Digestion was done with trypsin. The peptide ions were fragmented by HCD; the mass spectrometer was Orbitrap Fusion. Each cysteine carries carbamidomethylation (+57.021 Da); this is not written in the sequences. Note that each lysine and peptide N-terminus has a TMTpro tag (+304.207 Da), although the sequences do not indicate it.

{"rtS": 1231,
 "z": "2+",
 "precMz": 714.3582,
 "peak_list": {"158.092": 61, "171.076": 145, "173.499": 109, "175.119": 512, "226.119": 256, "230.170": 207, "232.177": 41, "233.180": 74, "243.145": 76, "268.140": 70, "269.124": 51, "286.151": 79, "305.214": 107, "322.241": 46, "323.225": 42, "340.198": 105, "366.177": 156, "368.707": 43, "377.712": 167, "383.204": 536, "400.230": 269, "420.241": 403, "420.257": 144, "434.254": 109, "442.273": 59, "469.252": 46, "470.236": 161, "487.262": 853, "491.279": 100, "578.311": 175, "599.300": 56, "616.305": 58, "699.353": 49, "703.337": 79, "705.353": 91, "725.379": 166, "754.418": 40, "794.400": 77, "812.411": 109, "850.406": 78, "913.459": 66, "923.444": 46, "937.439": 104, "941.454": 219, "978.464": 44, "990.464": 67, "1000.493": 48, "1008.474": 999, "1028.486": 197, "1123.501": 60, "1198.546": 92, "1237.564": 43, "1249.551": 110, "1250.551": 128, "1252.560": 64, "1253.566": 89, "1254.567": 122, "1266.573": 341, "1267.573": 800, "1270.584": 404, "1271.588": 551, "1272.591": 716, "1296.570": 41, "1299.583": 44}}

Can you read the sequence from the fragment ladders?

From precursor m/z 714.3582 and charge 2+, the neutral mass comes to 1426.702 Da.

y series, read from the C-terminus, starting from water plus a proton (19.018):
y1 175.119: +156.101 = R
y3 400.230: +225.111 = perhaps P + Q (order unknown)
y4 487.262: +87.032 = S
y5 616.305: +129.043 = E
y6 703.337: +87.032 = S
y7 850.406: +147.069 = F
y8 937.439: +87.033 = S
y9 1008.474: +71.035 = A
Gap between the last y ion and the whole peptide (MH+): 419.24 = D with the terminal +304.21

Reading from the N-terminal end, the b series starts at a proton (1.007):
b1 420.241: +419.234 = D with the terminal +304.21
b2 491.279: +71.038 = A
b3 578.311: +87.032 = S
b4 725.379: +147.068 = F
b5 812.411: +87.032 = S
b6 941.454: +129.043 = E
b7 1028.486: +87.032 = S
Whole peptide (MH+, less water) minus the last b ion: 381.21 = an unassigned stretch

From these steps alone: DASFSES{225.111}R.

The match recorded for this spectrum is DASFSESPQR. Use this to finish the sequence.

PQ weighs 225.111, for the gap of 225.111.
Its calculated mass is 1426.701 Da, and the precursor gives 1426.702.

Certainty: 0.99
Explained peaks: 175.12 y1+ | 400.23 y3+ | 487.26 y4+ | 616.31 y5+ | 703.34 y6+ | 850.41 y7+ | 937.44 y8+ | 1008.47 y9+ | 420.24 b1+ | 491.28 b2+ | 578.31 b3+ | 725.38 b4+ | 812.41 b5+ | 941.45 b6+ | 1028.49 b7+ | 158.09 y1-NH3+ | 286.15 y2-NH3+ | 383.20 y3-NH3+ | 469.25 y4-H2O+ | 470.24 y4-NH3+ | 990.46 y9-H2O+ | 794.40 b5-H2O+ | 923.44 b6-H2O+ | 913.46 a6+ | 1000.49 a7+ | 705.35 prec-H2O++ | 226.12 int. PQ | 305.21 whole tag